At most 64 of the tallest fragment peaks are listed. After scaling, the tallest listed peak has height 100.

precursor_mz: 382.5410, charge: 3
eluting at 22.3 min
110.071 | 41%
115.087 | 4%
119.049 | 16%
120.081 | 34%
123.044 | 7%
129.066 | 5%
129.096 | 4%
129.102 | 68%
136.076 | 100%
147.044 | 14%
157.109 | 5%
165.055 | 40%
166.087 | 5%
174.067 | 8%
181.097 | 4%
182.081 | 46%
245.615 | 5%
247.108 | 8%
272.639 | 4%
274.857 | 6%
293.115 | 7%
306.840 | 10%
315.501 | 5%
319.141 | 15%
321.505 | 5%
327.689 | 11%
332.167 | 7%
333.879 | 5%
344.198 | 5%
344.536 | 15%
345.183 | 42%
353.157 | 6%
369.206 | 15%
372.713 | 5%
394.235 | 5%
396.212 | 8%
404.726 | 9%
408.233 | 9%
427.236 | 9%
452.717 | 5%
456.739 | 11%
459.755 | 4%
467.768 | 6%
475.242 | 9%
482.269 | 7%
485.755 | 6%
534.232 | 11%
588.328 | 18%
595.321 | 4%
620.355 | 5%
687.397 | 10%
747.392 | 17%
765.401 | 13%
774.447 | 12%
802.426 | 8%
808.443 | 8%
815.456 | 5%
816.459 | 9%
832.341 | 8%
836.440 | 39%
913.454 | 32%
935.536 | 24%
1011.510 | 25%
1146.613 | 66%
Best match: SKQDVIRHY
Probability correct: 0.99
Modified residues: none; Intensity explained: 30%; Bonds covered: 6 of 8; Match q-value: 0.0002; Source protein: Zinc finger protein castor homolog 1 (CASZ1, Q86V15); Protein positions: 504-512; Neutral mass: 1144.601 Da; Order not shown by the fragments: S1-Q3
Interpreted peaks:
110.07	imm(H)
136.08	imm(Y)
182.08	y1
319.14	y2
344.20	b3
456.74	y7-H2O++
475.24	y3
588.33	y4
687.40	y5
802.43	y6
913.45	y7-NH3

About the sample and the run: Organism of origin: Homo sapiens. Sample details: material: primary tumor tissue (colon); clinical group: colorectal adenocarcinoma; extract: HLA class I peptides (W6/32 immunoprecipitation). No protease step here; the peptides were measured undigested. Instrument used: Orbitrap Ascend.